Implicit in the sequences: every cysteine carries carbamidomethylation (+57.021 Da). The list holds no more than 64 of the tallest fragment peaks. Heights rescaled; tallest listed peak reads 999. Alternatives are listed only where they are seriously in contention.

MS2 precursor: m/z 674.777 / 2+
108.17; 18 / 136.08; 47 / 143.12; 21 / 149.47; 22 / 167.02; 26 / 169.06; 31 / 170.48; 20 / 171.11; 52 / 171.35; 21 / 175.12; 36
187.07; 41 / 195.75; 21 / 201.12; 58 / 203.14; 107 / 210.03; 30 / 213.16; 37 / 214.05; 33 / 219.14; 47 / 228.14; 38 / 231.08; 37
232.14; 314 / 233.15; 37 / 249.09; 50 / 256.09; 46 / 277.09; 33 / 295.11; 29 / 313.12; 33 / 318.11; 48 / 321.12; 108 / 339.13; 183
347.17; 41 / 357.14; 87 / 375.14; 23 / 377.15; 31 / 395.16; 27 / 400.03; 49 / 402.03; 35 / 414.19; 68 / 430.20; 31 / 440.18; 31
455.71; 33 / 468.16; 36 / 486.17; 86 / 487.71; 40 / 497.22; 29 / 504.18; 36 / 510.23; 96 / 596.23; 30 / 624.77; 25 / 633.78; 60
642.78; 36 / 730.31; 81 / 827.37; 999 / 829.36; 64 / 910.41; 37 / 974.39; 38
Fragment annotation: y1 175.12, y2 232.14, y3 347.17, y4 510.23, y6 730.31, y7 827.37, y7²⁺ 414.19, y8 974.39, y8²⁺ 487.71, b2 187.07, y8-CH4SO 910.41, y8-CH4SO²⁺ 455.71, b2-H2O 169.06, b3-H2O 256.09, b4-H2O 357.14, b5-H2O 504.18, precursor-CH4SO²⁺ 642.78, int(TM[Oxidation]-H2O) 231.08, int(TM[Oxidation]) 249.09, Imm-Y 136.08
Proposed peptide: EGSTM[Oxidation]PGYYDGR
P(correct): 99%
Modified residues: oxidation on M5; Chemical formula: C56H81N15O22S; Share of listed intensity explained: 58%; Neutral mass: 1347.539 Da

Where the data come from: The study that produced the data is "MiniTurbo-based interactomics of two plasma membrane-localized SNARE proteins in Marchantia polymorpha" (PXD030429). Derived from Marchantia polymorpha. Peptides were produced with trypsin as the protease. Recorded with HCD fragmentation (instrument: Q Exactive).